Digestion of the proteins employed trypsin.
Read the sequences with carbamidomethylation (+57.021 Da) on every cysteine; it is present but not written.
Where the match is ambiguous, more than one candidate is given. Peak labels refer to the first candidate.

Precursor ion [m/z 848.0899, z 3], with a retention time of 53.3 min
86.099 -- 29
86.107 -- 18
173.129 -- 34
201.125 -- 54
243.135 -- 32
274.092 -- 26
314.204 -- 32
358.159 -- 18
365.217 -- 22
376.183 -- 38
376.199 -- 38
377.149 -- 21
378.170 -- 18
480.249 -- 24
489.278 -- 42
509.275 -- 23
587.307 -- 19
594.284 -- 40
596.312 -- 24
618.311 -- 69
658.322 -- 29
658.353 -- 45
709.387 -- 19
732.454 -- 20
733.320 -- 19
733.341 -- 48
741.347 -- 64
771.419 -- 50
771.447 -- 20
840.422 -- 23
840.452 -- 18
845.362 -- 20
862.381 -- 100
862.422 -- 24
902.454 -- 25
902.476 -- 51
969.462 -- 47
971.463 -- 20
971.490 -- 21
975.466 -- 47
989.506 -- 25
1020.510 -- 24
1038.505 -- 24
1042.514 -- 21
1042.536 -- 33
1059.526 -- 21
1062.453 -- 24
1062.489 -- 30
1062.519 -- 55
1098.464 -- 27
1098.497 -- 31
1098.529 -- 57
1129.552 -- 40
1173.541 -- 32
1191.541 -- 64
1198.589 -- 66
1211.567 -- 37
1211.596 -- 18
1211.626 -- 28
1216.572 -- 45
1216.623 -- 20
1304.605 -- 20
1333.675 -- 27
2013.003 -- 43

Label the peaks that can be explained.
376.199 [y3 +SNR]; 489.278 [y4 +I]; 618.311 [y5 +E]; 733.341 [y6 +D]; 862.381 [y7 +E]; 975.466 [y8 +L]; 1062.519 [y9 +S]; 1191.541 [y10 +E]; 1304.605 [y11 +L]; 2013.003 [y18]; 201.125 [b2 +SL]; 314.204 [b3 +L]; 845.362 [y7-NH3]; 1173.541 [y10-H2O]; 1020.510 [b10-H2O]; 173.129 [a2]; 358.159 [int. LED]; 86.099 [imm L/I]

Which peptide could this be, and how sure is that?
SLLESPPSNISLLESLEDEISNR (99%)
Looks chimeric with: AQLHHAIMSASSVIEEVFNDFAK, charge 3, m/z 848.75; its peaks: 365.217 [y3]; 594.284 [y5]; 741.347 [y6]; 771.419 [b7]; 840.422 [y7]; 902.454 [b8]; 969.462 [y8]; 1098.497 [y9]